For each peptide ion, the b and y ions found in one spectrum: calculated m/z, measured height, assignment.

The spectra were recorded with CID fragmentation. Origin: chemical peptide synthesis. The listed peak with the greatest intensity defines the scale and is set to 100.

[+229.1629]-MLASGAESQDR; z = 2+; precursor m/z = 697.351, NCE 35
(290.146 4) (y2)
(361.211 62) (b1)
(381.672 1) (y7^2)
(418.204 4) (y3)
(460.707 1) (y9^2)
(474.295 56) (b2)
(505.237 87) (y4)
(517.249 2) (y10^2)
(545.332 54) (b3)
(632.364 41) (b4)
(634.279 9) (y5)
(689.385 27) (b5)
(705.316 3) (y6)
(760.422 48) (b6)
(762.338 27) (y7)
(849.370 53) (y8)
(889.465 100) (b7)
(920.407 70) (y9)
(976.497 17) (b8)
(1033.491 82) (y10)
(1104.556 7) (b9)
(1219.583 71) (b10)

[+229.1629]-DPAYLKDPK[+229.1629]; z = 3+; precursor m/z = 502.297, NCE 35
(237.168 3) (y2^2)
(294.681 2) (y3^2)
(345.197 24) (b1)
(358.729 12) (y4^2)
(376.276 23) (y1)
(415.271 3) (y5^2)
(442.250 2) (b2)
(459.268 4) (b6^2)
(473.328 100) (y2)
(496.803 5) (y6^2)
(513.287 7) (b3)
(516.782 42) (b7^2)
(565.308 7) (b8^2)
(580.847 17) (y8^2)
(588.355 33) (y3)
(676.350 27) (b4)
(716.450 6) (y4)
(789.434 41) (b5)
(917.529 3) (b6)

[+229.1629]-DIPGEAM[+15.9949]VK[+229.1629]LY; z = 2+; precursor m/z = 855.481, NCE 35
(345.197 71) (b1)
(458.281 86) (b2)
(652.423 14) (y3)
(708.402 43) (b9^2)
(741.398 29) (b5)
(764.944 71) (b10^2)
(969.564 14) (y6)
(1252.681 100) (y9)
(1365.765 14) (y10)

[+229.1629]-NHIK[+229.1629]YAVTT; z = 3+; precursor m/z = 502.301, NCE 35
(221.113 15) (y2)
(241.140 2) (b2^2)
(297.682 9) (b3^2)
(476.311 62) (b4^2)
(481.272 26) (b2)
(554.282 4) (y5)
(557.842 21) (b5^2)
(593.361 55) (b6^2)
(594.356 34) (b3)
(642.895 100) (b7^2)
(693.419 15) (b8^2)
(911.540 4) (y6)

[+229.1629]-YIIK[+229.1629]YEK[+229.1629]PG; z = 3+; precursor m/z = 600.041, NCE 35
(393.234 12) (b1)
(488.833 19) (b4^2)
(506.318 12) (b2)
(530.350 11) (y3)
(570.365 9) (b5^2)
(590.361 11) (y6^2)
(619.402 6) (b3)
(634.886 18) (b6^2)
(646.903 19) (y7^2)
(659.393 5) (y4)
(703.445 17) (y8^2)
(813.515 11) (b7^2)
(822.456 100) (y5)
(1268.766 1) (b6)

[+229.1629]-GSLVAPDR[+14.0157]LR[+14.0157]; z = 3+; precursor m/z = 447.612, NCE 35
(189.135 24) (y1)
(236.671 100) (y3^2)
(287.192 2) (b1)
(302.219 13) (y2)
(342.711 29) (y5^2)
(374.224 7) (b2)
(378.230 18) (y6^2)
(427.764 5) (y7^2)
(472.335 5) (y3)
(484.306 4) (y8^2)
(487.308 70) (b3)
(520.309 47) (b8^2)
(527.822 7) (y9^2)
(576.851 31) (b9^2)
(586.376 100) (b4)
(587.362 45) (y4)
(657.413 46) (b5)
(684.415 9) (y5)
(755.452 2) (y6)
(869.493 25) (b7)

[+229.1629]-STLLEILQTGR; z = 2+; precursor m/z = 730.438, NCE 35
(232.140 1) (y2)
(287.669 1) (y5^2)
(317.202 13) (b1)
(333.188 5) (y3)
(408.732 1) (y7^2)
(418.250 20) (b2)
(461.247 7) (y4)
(521.816 1) (y9^2)
(531.334 36) (b3)
(574.331 18) (y5)
(644.418 37) (b4)
(687.415 58) (y6)
(773.461 100) (b5)
(816.457 35) (y7)
(886.545 58) (b6)
(929.541 41) (y8)
(999.629 33) (b7)
(1042.625 21) (y9)
(1127.687 15) (b8)
(1143.673 28) (y10)
(1228.735 2) (b9)
(1285.756 6) (b10)

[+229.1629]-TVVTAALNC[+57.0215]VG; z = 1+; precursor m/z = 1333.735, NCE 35
(430.286 12) (b2)
(529.355 24) (b3)
(630.402 29) (b4)
(701.440 50) (b5)
(772.477 100) (b6)
(805.387 1) (y8)
(885.561 79) (b7)
(999.604 61) (b8)
(1003.524 1) (y10)
(1159.634 65) (b9)
(1258.703 89) (b10)